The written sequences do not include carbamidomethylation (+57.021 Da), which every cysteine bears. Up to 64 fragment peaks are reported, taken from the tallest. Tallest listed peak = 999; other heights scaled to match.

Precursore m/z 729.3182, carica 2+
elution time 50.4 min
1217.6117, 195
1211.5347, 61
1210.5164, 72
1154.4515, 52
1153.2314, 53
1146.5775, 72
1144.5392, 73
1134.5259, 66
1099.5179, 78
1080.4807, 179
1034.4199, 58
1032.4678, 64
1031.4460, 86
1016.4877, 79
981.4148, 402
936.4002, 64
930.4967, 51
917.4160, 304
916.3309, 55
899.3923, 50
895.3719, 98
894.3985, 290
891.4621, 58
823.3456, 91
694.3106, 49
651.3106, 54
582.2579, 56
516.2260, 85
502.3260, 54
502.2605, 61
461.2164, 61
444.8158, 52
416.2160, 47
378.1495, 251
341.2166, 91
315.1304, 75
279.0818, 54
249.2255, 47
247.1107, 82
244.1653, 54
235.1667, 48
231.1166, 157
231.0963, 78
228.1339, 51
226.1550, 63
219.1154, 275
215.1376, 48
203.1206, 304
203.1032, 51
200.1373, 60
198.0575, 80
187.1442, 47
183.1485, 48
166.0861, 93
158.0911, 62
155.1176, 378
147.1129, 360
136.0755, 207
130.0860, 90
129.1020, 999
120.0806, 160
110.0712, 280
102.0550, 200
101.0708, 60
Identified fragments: y1 147.1129; y6 694.3106; y7 823.3456; y8 894.3985; y9 981.4148; y10 1080.4807; b2 231.1166; b3 378.1495; y1-H2O 129.1020; y1-NH3 130.0860; y2-H2O 200.1373; y9-CH4SO 917.4160; y10-CH4SO 1016.4877; y11-NH3 1210.5164; a2 203.1206; imm(E) 102.0550
Assignment: VMM(+15.99)VSAEDM(+15.99)DVAK - uncertain, 60% or VM(+15.99)MVSAEDM(+15.99)DVAK - uncertain, 40%
Same sequence; the site is what is uncertain.
Measured neutral mass: 1456.622 Da

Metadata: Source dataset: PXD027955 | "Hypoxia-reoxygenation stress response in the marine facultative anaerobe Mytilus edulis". Source species: Mytilus edulis. Proteins were subjected to digestion with trypsin. The instrument was Q Exactive.